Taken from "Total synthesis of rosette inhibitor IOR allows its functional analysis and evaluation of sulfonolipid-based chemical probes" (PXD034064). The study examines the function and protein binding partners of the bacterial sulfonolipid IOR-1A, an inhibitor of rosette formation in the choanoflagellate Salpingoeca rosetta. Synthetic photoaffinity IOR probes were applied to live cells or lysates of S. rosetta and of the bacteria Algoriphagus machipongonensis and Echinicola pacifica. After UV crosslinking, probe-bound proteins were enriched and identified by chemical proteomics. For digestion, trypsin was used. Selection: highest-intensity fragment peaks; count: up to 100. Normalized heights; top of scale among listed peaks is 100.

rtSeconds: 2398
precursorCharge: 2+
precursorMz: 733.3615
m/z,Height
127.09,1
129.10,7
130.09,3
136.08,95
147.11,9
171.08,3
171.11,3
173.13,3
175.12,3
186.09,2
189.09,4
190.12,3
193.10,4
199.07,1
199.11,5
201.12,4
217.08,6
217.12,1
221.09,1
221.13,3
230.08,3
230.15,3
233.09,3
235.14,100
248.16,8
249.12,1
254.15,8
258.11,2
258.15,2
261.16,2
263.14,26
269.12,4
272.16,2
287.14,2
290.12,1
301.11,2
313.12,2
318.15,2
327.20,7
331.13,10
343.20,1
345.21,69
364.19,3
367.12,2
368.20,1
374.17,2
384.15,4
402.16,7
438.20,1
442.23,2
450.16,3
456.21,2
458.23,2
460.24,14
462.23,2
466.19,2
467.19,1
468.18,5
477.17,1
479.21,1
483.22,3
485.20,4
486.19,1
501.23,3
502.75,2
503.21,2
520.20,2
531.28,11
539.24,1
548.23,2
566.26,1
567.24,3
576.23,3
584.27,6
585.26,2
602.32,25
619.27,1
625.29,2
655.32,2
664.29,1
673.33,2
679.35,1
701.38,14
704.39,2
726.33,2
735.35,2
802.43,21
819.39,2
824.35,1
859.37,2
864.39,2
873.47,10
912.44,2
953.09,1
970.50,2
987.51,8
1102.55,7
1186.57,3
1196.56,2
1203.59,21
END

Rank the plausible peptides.
1. YVTDNATVAADPTK (0.99)

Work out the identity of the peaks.
  129.10 y1-H2O
  130.09 y1-NH3
  136.08 immonium Y
  147.11 y1
  171.11 int VA
  173.13 int VT-CO
  186.09 int NA
  189.09 int TD-CO
  199.07 int TD-H2O
  199.11 int PT
  201.12 int VT
  217.08 int TD
  230.08 int DN
  230.15 y2-H2O
  235.14 a2
  248.16 y2
  254.15 int ATV-H2O
  258.11 int AAD
  263.14 b2
  269.12 int NAT-H2O
  272.16 int ATV
  287.14 int NAT
  301.11 int DNA
  313.12 int TDN-H2O
  327.20 y3-H2O
  331.13 int TDN
  343.20 int ATVA
  345.21 y3
  364.19 b3
  402.16 int TDNA
  442.23 y4-H2O
  460.24 y4
  479.21 b4
  531.28 y5
  576.23 b5-NH3
  602.32 y6
  701.38 y7
  802.43 y8
  873.47 y9
  987.51 y10
  1186.57 y12-NH3
  1203.59 y12